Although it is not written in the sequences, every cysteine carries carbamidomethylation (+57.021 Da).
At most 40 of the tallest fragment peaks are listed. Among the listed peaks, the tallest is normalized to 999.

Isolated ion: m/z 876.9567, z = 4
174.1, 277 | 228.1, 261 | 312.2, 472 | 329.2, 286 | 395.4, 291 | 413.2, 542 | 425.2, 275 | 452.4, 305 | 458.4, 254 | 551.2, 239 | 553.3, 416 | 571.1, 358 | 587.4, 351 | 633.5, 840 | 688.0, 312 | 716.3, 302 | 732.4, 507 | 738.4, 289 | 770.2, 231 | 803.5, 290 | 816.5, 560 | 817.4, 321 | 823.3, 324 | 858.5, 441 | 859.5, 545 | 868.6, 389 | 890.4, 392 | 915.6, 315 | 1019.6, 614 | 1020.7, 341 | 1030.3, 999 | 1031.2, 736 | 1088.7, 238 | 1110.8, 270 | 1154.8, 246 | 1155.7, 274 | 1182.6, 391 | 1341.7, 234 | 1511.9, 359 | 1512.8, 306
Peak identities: 633.5 = b6-H2O; 816.5 = y7; 413.2 = b8^2; 1511.9 = y14; 587.4 = y5; 817.4 = y7 13C; 915.6 = y8; 1512.8 = y14 13C; 738.4 = b7; 1110.8 = y21^2; 228.1 = y2-H2O; 458.4 = y4; 1154.8 = b11
Assignment: LRAPNVSSLSEMSTGTSFKPVIDTAVNDEVIAR
P(correct): 90%
Modified residues: none
Formula: C150H250N42O52S
Calculated mass: 3503.7930 Da
Matched intensity: 32%
Source protein: 2-oxoglutarate dehydrogenase subunit, putative (Tb11.47.0004, Q387A7)
Taxon: Trypanosoma brucei
Observed mass: 3503.798 Da
Order not shown by the fragments: L1-S7, L9-E11, S13-K19, P20-A25, N27-D28, V30-R33

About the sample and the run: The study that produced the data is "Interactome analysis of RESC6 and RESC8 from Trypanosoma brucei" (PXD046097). Sample species: Trypanosoma brucei. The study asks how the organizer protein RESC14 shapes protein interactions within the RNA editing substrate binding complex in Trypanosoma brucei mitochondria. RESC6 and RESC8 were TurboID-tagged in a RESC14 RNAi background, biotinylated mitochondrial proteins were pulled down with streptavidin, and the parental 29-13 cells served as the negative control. Sample conditions: strain: procyclic form 29-13; material: mitochondrial extract; extract: streptavidin pulldown of biotinylated proteins; genotype: RESC6-TurboID, RESC14 RNAi. Digestion enzyme: trypsin. For these measurements the instrument was Orbitrap Fusion Lumos and fragmentation was done by HCD. The fragment scans are low resolution (about ±0.5 m/z).